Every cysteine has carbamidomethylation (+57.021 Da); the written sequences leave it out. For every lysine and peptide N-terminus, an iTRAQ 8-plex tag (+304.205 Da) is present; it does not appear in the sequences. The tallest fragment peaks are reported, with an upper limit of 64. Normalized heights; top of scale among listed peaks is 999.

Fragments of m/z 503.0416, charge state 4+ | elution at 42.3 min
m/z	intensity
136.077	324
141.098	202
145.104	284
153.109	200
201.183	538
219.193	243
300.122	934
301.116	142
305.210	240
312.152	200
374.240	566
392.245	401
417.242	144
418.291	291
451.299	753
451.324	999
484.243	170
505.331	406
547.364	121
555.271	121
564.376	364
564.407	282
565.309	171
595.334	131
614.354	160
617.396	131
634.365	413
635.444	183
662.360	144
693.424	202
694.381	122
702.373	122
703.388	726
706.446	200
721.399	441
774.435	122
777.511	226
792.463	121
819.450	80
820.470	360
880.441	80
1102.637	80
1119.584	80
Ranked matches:
* SLESVPSDLAAAIK, 99%
Mods: only the fixed ones
Molecular formula: C75[13C]14H153N21[15N]2O28
Precursor mass error: -14.6 ppm
Bonds covered: 10 of 13
Measured neutral mass: 2008.137 Da
Marked peaks: y1 (451.324), b4-H2O (703.388), b4 (721.399), b3 (634.365), b2 (505.331), b1 (392.245), b5 (820.470), y2 (564.407), tag ion (305.210), y5 (777.511), y3 (635.444), internal-PSDLA (484.243), b8 (1119.584)

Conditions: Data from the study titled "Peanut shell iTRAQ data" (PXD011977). Biological source: Arachis hypogaea. Conditions of this sample: run type: fraction series; material: shell; extract: high-pH reversed-phase peptide fraction; itraq channels: mixed treatment conditions. Digested with trypsin. Measurements were performed with TripleTOF 5600 as the instrument.